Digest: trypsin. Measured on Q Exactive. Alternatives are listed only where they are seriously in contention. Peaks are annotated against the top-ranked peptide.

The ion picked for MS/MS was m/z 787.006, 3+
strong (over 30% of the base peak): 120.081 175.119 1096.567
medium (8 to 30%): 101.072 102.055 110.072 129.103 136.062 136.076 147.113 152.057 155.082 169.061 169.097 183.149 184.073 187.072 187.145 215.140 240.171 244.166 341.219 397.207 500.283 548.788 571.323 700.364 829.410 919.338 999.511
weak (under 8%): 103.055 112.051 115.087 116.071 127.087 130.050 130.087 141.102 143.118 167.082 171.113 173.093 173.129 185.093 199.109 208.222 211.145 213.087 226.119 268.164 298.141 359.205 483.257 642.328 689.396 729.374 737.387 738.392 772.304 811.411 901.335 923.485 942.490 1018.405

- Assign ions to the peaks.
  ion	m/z
y1	175.119
y4	500.283
y5	571.323
y6	700.364
y7	829.410
y8	942.490
y9	999.511
y10	1096.567
y10++	548.788
b2	215.140
y4-NH3	483.257
b7-H3PO4	772.304
b8-H3PO4	919.338
b9-H3PO4	1018.405
a2	187.145
int(PG-CO)	127.087
int(AP-CO)	141.102
int(GI-CO)	143.118
int(PG)	155.082
int(AP)	169.097
int(GI)	171.113
int(PL-CO)	183.149
int(PL)	211.145
int(PGI)	268.164
int(EAP)	298.141
int(PGIE)	397.207
immonium E	102.055
immonium F	120.081

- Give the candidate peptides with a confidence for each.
  TIS(+79.97)EDDEM(+15.99)VFPGIEEAPLDR, probability 95%

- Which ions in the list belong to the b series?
  b2.